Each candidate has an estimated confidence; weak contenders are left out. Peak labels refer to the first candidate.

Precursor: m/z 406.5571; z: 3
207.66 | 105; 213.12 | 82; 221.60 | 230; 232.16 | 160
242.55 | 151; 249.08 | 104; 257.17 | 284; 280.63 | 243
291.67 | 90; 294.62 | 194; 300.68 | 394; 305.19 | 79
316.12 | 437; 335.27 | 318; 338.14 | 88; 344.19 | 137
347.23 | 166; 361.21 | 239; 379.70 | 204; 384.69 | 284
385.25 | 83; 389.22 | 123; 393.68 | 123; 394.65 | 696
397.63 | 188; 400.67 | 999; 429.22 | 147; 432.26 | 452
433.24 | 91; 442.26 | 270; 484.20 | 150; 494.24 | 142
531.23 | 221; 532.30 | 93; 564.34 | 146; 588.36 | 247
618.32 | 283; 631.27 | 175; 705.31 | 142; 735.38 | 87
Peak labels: 400.67 -> precursor-H2O^3+; 432.26 -> y4; 300.68 -> b3^2+; 335.27 -> b4-H2O^2+; 384.69 -> b5-H2O^2+; 257.17 -> b2^2+ or y5-H2O^2+; 618.32 -> y6; 442.26 -> b1; 361.21 -> y3; 221.60 -> b1^2+; 531.23 -> y5; 429.22 -> b6^2+; 705.31 -> y7; 393.68 -> b5^2+; 532.30 -> y5 13C; 433.24 -> y4 13C
Candidate sequences:
1) (tmtpro)-HASSVAGER: very strong
PTMs: a TMTpro tag on the N-terminus
Elemental formula: C44[13C]7H85N15[15N]2O17
Calculated monoisotopic mass: 1216.6485 Da
Error: +0.8 ppm
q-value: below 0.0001
Protein: Methyltransferase (KY5_6657, A0A291QJQ8)
Protein positions: 219-227
Residues the ladder does not order: G7-R9

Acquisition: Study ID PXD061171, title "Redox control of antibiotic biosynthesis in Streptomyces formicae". Biological source: Streptomyces formicae. Recorded for this sample: material: whole-cell biomass; medium: SFM agar; time: 5 days growth. The proteins had been digested by trypsin. The measurements used Orbitrap Eclipse as the mass spectrometer and CID for fragmentation. Fragment tolerance: 0.5 m/z.